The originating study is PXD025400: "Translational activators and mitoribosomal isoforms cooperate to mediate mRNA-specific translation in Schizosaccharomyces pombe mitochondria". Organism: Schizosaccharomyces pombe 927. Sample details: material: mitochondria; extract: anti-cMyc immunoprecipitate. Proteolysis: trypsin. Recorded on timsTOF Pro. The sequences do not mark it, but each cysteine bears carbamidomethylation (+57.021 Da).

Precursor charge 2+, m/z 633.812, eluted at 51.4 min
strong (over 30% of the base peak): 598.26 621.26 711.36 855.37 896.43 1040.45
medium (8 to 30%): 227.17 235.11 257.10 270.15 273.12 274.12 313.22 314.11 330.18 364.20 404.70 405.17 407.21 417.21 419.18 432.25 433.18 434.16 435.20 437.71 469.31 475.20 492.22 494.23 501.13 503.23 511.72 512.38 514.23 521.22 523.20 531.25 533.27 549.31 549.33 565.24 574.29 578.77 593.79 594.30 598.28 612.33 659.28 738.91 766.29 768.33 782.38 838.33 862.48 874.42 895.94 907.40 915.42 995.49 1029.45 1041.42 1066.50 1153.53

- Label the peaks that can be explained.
  b(2) 227.17, internal-GGAS 273.12, y(7)-H2O^2 419.18, y(4)-NH3 475.20, y(4) 492.22, y(10)-H2O^2 511.72, y(5) 621.26, y(6) 768.33, y(7)-NH3 838.33, y(7) 855.37, y(10) 1040.45, y(11) 1153.53

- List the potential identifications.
  ILGGASFEQCGK
Match confidence: very high, 99%